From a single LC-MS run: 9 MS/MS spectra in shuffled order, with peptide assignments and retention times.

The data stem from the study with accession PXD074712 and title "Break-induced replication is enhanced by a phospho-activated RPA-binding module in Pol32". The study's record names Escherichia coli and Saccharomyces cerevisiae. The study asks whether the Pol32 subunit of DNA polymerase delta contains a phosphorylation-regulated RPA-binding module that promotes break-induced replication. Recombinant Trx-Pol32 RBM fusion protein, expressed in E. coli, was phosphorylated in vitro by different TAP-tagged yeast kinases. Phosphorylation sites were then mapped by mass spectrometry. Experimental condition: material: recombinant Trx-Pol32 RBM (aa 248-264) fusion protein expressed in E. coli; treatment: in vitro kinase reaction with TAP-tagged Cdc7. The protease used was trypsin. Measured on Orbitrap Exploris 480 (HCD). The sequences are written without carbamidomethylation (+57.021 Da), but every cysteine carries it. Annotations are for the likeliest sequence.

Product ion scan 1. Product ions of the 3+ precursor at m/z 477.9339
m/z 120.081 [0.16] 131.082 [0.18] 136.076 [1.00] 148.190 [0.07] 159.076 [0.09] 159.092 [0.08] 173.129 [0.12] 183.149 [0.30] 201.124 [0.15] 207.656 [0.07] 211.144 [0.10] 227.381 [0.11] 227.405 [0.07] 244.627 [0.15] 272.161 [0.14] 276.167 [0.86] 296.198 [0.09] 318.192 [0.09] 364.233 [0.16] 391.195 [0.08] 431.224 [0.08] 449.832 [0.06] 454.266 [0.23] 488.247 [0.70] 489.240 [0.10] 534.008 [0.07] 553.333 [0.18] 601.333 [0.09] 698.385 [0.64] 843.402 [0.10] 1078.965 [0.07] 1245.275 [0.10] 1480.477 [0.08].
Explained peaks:
- y2, 276.167
- y3, 391.195
- y4, 488.247
- y4²⁺, 244.627
- y5, 601.333
- y6, 698.385
- y7²⁺, 431.224
- b2, 159.076
- b3, 272.161
- b5-H2O, 454.266
- b6-H2O, 553.333
- a2, 131.082
- internal-VT-CO, 173.129
- internal-PL-CO, 183.149
- internal-VT, 201.124
- internal-PL, 211.144
- Y immonium, 136.076
Peptide: SALVTVYPLPDTR (0.99)
RT: 41.9 min

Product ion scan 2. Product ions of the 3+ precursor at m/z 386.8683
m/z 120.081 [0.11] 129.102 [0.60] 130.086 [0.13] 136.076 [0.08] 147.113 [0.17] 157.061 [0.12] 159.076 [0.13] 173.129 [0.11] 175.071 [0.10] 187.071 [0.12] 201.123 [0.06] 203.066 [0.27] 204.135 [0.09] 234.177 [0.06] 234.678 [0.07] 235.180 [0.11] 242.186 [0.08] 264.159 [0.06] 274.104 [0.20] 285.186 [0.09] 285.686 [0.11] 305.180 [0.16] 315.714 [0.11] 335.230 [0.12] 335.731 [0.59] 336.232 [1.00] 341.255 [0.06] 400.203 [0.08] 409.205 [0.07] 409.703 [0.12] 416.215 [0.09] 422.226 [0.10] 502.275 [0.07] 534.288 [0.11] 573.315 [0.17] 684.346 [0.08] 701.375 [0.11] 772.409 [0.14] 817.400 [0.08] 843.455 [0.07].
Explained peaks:
- y1, 147.113
- y4, 502.275
- y5, 573.315
- y6, 701.375
- y7, 772.409
- y8, 843.455
- y8²⁺, 422.226
- b2, 201.123
- y1-H2O, 129.102
- y1-NH3, 130.086
- y6-NH3, 684.346
- a2, 173.129
- internal-SDA, 274.104
- F immonium, 120.081
Peptide: ISDAAQAHFAK (0.99)
RT: 18.1 min

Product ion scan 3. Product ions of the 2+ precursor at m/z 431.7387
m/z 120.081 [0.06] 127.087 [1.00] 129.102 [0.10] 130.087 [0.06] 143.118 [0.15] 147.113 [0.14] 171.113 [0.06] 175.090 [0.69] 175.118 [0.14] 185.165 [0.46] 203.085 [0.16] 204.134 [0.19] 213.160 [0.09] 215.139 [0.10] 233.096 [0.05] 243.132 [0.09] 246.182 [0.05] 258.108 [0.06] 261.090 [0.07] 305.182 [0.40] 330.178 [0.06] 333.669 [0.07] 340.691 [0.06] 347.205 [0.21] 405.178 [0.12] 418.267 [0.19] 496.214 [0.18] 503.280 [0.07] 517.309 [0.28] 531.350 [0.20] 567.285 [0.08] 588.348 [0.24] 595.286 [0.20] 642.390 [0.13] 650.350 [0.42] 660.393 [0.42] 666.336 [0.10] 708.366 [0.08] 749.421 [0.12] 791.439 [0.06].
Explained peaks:
- y1, 147.113
- y2, 204.134
- y3, 305.182
- y4, 418.267
- y5, 531.350
- y6, 660.393
- y7, 791.439
- b2, 203.085
- y1-H2O, 129.102
- y1-NH3, 130.087
- a2, 175.090
Peptide: AMELLTGK (0.99)
RT: 28.0 min

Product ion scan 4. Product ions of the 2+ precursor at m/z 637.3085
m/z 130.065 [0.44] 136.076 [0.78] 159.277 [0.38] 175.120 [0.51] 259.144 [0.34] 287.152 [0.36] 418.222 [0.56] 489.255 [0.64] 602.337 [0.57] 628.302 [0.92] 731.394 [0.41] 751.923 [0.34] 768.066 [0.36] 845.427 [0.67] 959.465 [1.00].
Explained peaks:
- y1, 175.120
- y3, 418.222
- y4, 489.255
- y5, 602.337
- y6, 731.394
- y7, 845.427
- y8, 959.465
- a2, 287.152
- precursor-H2O²⁺, 628.302
Peptide: QWNNELAGWR (0.99)
RT: 36.1 min

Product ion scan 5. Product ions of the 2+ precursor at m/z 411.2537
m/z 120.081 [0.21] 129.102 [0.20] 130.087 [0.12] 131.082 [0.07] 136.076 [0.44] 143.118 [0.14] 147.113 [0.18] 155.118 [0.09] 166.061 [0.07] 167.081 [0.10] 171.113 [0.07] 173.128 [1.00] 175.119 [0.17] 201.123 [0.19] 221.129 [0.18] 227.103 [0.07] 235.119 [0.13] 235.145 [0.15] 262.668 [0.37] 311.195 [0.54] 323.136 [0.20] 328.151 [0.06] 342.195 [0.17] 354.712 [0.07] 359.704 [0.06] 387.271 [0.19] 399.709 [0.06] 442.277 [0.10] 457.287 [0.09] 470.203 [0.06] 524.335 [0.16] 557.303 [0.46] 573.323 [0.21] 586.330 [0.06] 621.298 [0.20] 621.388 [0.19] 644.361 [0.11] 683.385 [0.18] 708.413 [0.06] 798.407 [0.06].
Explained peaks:
- y1, 175.119
- y3, 387.271
- y4, 524.335
- y4²⁺, 262.668
- y5, 621.388
- y5²⁺, 311.195
- y6, 708.413
- y6²⁺, 354.712
- b2, 201.123
- a2, 173.128
- internal-PH, 235.119
Peptide: LSPHVLR (0.98)
RT: 18.8 min

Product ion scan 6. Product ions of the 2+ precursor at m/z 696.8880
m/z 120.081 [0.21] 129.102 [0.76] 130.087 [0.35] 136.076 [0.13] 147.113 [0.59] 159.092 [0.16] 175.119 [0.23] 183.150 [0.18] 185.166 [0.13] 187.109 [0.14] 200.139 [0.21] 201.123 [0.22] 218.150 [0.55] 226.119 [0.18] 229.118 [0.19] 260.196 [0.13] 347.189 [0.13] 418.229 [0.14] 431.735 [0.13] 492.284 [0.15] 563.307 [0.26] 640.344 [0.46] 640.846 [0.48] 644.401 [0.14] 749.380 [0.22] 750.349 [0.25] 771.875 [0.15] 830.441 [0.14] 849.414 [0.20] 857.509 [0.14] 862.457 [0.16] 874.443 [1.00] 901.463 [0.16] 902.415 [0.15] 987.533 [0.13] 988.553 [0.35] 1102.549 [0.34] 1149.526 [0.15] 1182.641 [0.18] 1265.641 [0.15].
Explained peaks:
- y1, 147.113
- y2, 218.150
- y3, 347.189
- y4, 418.229
- y6, 644.401
- y8, 857.509
- y9, 988.553
- y10²⁺, 563.307
- y11, 1182.641
- y12²⁺, 640.344
- b7, 749.380
- b8, 862.457
- b8²⁺, 431.735
- y1-H2O, 129.102
- y1-NH3, 130.087
- y2-H2O, 200.139
- y2-NH3, 201.123
- a2, 183.150
- y12²⁺ 13C, 640.846
Peptide: LPGHMNVLLAEAK (0.99)
RT: 31.6 min

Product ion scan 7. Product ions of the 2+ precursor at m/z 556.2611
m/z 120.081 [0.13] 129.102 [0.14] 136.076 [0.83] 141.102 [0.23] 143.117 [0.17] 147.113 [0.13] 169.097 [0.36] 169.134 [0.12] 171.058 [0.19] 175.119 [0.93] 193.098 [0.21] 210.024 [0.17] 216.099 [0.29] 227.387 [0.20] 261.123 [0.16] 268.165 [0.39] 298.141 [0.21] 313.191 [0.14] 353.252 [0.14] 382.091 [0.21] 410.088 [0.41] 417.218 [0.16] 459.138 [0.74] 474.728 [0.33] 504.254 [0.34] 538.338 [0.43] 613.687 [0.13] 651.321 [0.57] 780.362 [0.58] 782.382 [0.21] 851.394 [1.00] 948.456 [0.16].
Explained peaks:
- y1, 175.119
- y4, 417.218
- y5, 504.254
- y6, 651.321
- y7, 780.362
- y8, 851.394
- y9, 948.456
- y9²⁺, 474.728
- b2, 261.123
- internal-PA-CO, 141.102
- internal-PA, 169.097
- internal-PAE, 298.141
- F immonium, 120.081
- Y immonium, 136.076
Peptide: YPAEFSGGQR (0.99)
RT: 21.9 min

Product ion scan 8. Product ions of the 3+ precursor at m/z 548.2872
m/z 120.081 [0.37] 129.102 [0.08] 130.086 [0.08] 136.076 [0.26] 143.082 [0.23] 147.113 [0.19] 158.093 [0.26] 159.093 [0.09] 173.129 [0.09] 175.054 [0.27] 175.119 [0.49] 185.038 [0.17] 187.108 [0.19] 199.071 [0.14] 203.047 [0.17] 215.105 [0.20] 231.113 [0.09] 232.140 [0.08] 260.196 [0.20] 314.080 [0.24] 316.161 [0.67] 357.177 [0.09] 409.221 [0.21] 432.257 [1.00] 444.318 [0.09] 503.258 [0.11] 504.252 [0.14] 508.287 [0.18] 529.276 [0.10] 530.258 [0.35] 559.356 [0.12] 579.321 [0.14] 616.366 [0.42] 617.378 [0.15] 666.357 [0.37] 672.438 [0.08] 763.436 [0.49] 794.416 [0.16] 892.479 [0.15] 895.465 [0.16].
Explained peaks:
- y1, 175.119
- y3, 409.221
- y4, 508.287
- y5, 579.321
- y6, 666.357
- y7, 794.416
- y8, 895.465
- b2, 143.082
- y1-NH3, 158.093
- F immonium, 120.081
- Y immonium, 136.076
Peptide: AAESLYLTQSAVSFR (0.99)
RT: 41.2 min

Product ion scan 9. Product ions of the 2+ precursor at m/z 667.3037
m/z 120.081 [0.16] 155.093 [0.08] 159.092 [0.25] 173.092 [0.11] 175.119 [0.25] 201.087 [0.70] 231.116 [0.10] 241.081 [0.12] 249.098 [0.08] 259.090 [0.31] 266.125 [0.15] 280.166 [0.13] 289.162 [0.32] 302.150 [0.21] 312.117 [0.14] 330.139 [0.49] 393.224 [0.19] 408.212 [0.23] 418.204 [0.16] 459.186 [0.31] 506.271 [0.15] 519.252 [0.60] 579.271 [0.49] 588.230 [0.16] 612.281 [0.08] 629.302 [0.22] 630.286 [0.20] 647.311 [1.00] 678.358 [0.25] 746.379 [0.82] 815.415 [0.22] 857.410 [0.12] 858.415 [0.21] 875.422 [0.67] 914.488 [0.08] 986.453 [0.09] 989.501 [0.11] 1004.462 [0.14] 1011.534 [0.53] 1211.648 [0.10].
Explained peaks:
- y1, 175.119
- y2, 289.162
- y3, 418.204
- y4, 519.252
- y5, 647.311
- y6, 746.379
- y7, 875.422
- y8, 1004.462
- b4, 459.186
- b5, 588.230
- y5-H2O, 629.302
- y5-NH3, 630.286
- y7-H2O, 857.410
- y8-H2O, 986.453
- a3, 302.150
- internal-AE-CO, 173.092
- internal-AE, 201.087
- internal-EE-H2O, 241.081
- internal-EE, 259.090
- F immonium, 120.081
Peptide: (pyro)-QFAEEVQTENR (0.99)
Probable second peptide in the scan: HQQGQPLSLPVHVADAFR (3+), giving b2 266.125, y3 393.224, y6 678.358, y7 815.415, y8 914.488, y9 1011.534, y11 1211.648
RT: 35.3 min